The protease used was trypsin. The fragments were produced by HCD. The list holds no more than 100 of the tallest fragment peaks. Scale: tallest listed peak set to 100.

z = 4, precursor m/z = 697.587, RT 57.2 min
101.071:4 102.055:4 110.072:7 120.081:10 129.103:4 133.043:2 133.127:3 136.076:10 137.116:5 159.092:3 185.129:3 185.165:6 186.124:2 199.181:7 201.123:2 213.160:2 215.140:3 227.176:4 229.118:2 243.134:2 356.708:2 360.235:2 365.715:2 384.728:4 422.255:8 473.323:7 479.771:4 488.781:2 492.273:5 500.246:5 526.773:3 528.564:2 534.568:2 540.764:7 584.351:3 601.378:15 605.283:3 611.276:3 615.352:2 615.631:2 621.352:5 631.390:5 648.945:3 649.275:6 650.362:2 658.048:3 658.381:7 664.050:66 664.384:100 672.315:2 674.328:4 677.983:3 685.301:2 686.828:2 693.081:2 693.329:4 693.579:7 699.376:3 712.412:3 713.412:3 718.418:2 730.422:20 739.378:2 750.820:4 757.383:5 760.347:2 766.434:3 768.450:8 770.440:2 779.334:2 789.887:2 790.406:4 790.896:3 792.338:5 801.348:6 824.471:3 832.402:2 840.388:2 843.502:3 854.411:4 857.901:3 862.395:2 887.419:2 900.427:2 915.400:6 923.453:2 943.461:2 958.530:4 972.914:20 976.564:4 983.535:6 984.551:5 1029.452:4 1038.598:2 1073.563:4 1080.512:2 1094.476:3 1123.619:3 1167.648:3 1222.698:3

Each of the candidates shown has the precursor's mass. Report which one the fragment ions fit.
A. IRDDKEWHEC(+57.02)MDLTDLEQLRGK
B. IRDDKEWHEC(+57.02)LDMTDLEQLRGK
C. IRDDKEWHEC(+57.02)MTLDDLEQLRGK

It's C: IRDDKEWHEC(+57.02)MTLDDLEQLRGK.

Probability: 0.99
Fragment assignments:
360.235  y3
473.323  y4
601.378  y5
730.422  y6
365.715  y6^2+
843.502  y7
422.255  y7^2+
958.530  y8
479.771  y8^2+
1073.563  y9
789.887  y13^2+
854.411  y14^2+
615.631  y15^3+
500.246  b4
757.383  b6
943.461  b7
1080.512  b8
540.764  b8^2+
605.283  b9^2+
685.301  b10^2+
750.820  b11^2+
801.348  b12^2+
534.568  b12^3+
857.901  b13^2+
915.400  b14^2+
972.914  b15^2+
648.945  b15^3+
1029.452  b16^2+
129.103  y1-H2O
186.124  y2-H2O
584.351  y5-NH3
712.412  y6-H2O
356.708  y6-H2O^2+
739.378  b6-H2O
792.338  b12-H2O^2+
693.081  precursor-H2O^4+
693.329  precursor-NH3^4+
101.071  Imm-Q
102.055  Imm-E
110.072  Imm-H
133.043  Imm-C(cam)
159.092  Imm-W
649.275  b15^3+ 13C
693.579  precursor-NH3^4+ 13C